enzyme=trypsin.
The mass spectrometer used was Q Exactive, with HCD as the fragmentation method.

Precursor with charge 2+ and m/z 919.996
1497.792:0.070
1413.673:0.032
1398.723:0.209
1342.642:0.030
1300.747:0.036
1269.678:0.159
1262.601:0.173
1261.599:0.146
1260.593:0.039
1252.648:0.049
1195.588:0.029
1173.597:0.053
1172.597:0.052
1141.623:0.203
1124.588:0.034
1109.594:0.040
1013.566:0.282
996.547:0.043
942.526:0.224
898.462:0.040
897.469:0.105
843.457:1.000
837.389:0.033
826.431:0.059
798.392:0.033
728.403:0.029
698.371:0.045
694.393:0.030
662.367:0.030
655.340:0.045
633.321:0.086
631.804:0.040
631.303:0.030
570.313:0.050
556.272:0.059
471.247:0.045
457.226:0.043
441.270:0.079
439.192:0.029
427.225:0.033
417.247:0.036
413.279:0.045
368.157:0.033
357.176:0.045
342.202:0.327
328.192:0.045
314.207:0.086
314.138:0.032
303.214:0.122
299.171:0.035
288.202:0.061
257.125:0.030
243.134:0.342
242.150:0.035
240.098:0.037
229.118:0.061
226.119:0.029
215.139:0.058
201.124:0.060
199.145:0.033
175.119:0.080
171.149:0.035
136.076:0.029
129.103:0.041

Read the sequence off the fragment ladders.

The neutral mass calculated from the precursor m/z 919.996 and charge 2+ is 1837.977 Da.

y fragments, read from the C-terminus, starting with one water and one proton (19.018):
y1 175.119: +156.101 = R
y2 288.202: +113.083 = L/I
y3 417.247: +129.045 = E
y5 633.321: +216.074 = tentatively D + T, or E + S, order unknown
y7 843.457: +210.136 = tentatively L/I + P, order unknown
y8 942.526: +99.069 = V
y9 1013.566: +71.040 = A
y10 1141.623: +128.057 = Q
y11 1269.678: +128.055 = Q
y12 1398.723: +129.045 = E
y13 1497.792: +99.069 = V
From: last y ion; to: whole peptide (MH+); difference: 341.19 = a gap, left open

b ladder as read from the N-terminus, with a proton (1.007) as the base:
b2 243.134: +242.127 = tentatively E + L/I, or K + N, order unknown
b3 342.202: +99.068 = V
b4 441.270: +99.068 = V
b5 570.313: +129.043 = E
b6 698.371: +128.058 = Q
b7 826.431: +128.060 = Q
b8 897.469: +71.038 = A

Putting the steps together: [242.127]VVEQQAV[210.136][216.074]ELR. This is not a full sequence. Read L as L or I.

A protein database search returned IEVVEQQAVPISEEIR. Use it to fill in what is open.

IE weighs 242.127, for the gap of 242.127.
PI weighs 210.137, for the gap of 210.136.
SE weighs 216.075, for the gap of 216.074.
Peptide mass: 1837.979 Da (calculated).

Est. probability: 0.99
Matched peaks: 171.149 [internal-VV-CO]; 175.119 [y1]; 199.145 [internal-VV]; 201.124 [internal-IS]; 215.139 [a2]; 229.118 [internal-EV]; 243.134 [b2]; 257.125 [internal-QQ]; 288.202 [y2]; 299.171 [internal-QAV]; 314.207 [a3]; 342.202 [b3]; 357.176 [internal-VEQ]; 413.279 [a4]; 417.247 [y3]; 441.270 [b4]; 457.226 [internal-EVVE]; 570.313 [b5]; 633.321 [y5]; 698.371 [b6]; 826.431 [b7]; 843.457 [y7]; 897.469 [b8]; 942.526 [y8]; 1013.566 [y9]; 1124.588 [y10-NH3]; 1141.623 [y10]; 1252.648 [y11-NH3]; 1269.678 [y11]; 1398.723 [y12]; 1497.792 [y13]